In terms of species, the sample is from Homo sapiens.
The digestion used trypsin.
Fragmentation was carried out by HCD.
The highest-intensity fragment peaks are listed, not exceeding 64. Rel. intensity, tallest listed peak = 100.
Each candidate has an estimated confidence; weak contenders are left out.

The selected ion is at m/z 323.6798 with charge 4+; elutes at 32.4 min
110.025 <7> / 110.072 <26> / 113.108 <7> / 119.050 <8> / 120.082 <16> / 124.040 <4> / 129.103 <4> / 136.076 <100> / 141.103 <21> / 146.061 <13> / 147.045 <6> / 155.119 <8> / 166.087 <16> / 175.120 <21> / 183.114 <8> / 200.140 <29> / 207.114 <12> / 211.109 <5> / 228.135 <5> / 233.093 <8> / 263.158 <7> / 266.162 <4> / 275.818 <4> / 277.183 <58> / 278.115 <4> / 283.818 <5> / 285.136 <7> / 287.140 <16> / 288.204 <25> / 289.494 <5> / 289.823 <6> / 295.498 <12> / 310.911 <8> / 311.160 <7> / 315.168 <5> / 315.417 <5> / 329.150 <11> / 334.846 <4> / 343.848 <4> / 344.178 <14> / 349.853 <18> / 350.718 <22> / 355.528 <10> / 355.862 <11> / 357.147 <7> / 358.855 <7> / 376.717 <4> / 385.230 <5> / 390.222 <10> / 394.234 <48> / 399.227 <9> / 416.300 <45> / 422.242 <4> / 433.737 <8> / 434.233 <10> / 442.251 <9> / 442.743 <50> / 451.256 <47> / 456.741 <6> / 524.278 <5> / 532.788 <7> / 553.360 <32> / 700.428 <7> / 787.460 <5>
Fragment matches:
175.120  y1
288.204  y2
416.300  y3
553.360  y4
277.183  y4 2+
700.428  y5
350.718  y5 2+
787.460  y6
394.234  y6 2+
263.158  y6 3+
451.256  y7 2+
532.788  y8 2+
355.528  y8 3+
228.135  b2
385.230  y6-H2O 2+
442.251  y7-H2O 2+
442.743  y7-NH3 2+
524.278  y8-NH3 2+
211.109  b2-NH3
200.140  a2
266.162  internal HK
278.115  internal YN
285.136  internal FH
110.072  imm H
120.082  imm F
136.076  imm Y
355.862  y8 3+ M+1
Leading candidate: NIYNSFHKLR
Confidence: confident, 99%
Also possible: none in contention
Modifications: none; Calculated monoisotopic mass: 1290.6833 Da; Precursor error: +5.2 ppm; Bonds covered: 8 of 9; From protein: Sorting nexin-8 (SNX8, Q9Y5X2); Location: 227-236; Protein's organism: Homo sapiens; Observed mass: 1290.690 Da; Residues whose order the peaks leave open: N1-I2